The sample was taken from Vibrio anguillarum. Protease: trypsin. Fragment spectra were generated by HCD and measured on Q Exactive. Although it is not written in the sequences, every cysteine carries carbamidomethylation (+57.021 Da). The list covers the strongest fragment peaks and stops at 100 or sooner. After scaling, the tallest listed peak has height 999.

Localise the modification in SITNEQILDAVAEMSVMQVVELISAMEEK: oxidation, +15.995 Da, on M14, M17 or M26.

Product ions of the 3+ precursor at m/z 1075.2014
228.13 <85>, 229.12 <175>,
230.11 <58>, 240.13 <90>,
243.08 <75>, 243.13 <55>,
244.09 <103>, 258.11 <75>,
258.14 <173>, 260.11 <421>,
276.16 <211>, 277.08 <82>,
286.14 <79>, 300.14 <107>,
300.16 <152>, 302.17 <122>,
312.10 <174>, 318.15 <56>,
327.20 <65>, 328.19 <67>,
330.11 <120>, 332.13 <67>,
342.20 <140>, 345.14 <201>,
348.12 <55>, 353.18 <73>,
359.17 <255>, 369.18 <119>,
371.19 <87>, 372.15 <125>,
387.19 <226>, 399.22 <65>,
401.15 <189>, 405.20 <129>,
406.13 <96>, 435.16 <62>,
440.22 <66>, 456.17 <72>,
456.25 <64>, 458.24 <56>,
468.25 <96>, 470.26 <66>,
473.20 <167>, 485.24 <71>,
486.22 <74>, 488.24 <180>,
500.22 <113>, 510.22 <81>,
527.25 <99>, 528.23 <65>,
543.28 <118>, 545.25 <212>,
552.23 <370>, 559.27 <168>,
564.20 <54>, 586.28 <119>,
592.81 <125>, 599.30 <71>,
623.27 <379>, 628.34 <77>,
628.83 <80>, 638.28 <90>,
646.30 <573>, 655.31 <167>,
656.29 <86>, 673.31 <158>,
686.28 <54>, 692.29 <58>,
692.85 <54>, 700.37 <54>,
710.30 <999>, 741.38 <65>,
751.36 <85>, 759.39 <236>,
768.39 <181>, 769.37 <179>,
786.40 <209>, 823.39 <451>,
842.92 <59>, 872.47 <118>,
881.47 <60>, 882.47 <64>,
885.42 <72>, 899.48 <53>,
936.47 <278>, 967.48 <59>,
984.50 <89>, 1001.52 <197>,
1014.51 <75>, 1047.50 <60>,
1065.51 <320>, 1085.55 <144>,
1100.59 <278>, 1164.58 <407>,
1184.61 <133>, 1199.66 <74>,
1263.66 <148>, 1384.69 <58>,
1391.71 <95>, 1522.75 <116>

The observation of y6 at 710.30, y7 at 823.39 and y10 at 1164.58 is consistent with M26 and inconsistent with M17. Placement on M26 fits y6 at 710.30, y7 at 823.39 and y10 at 1164.58; placement on M14 does not. With the modification at M26, the peptide reads SITNEQILDAVAEMSVMQVVELISAM(+15.99)EEK.

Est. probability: 0.99
What each peak is:
228.13 → int(QV)
229.12 → int(LD)
230.11 → int(EQ-CO)
243.13 → int(EL)
244.09 → int(NE)
258.11 → int(EQ)
258.14 → y2-H2O
260.11 → int(MQ)
276.16 → y2
277.08 → int(M(+15.99)E)
286.14 → int(DAV)
300.14 → int(MSV-H2O)
300.16 → int(LDA)
302.17 → b3
318.15 → int(MSV)
327.20 → int(QVV)
328.19 → int(VVE)
330.11 → int(EMS-H2O)
332.13 → int(AEM)
342.20 → int(ILD)
345.14 → int(TNE)
348.12 → int(EMS)
353.18 → int(EQI-H2O)
359.17 → int(VMQ)
371.19 → int(EQI)
372.15 → int(NEQ)
387.19 → y3-H2O
399.22 → int(LDAV)
405.20 → y3
406.13 → int(M(+15.99)EE)
435.16 → int(SAM(+15.99)E)
456.25 → int(QVVE)
458.24 → int(VMQV)
470.26 → int(QILD)
473.20 → int(TNEQ)
485.24 → int(NEQI)
488.24 → y4-CH4SO
527.25 → b5-H2O
528.23 → b5-NH3
545.25 → b5
552.23 → y4
559.27 → y5-CH4SO
623.27 → y5
646.30 → y6-CH4SO
655.31 → b6-H2O
656.29 → b6-NH3
673.31 → b6
692.29 → y6-H2O
710.30 → y6
759.39 → y7-CH4SO
768.39 → b7-H2O
769.37 → b7-NH3
786.40 → b7
823.39 → y7
872.47 → y8-CH4SO
881.47 → b8-H2O
882.47 → b8-NH3
899.48 → b8
936.47 → y8
1001.52 → y9-CH4SO
1014.51 → b9
1047.50 → y9-H2O
1065.51 → y9
1085.55 → b10
1100.59 → y10-CH4SO
1164.58 → y10
1184.61 → b11
1199.66 → y11-CH4SO
1263.66 → y11
1384.69 → b13
1391.71 → y12
1522.75 → y13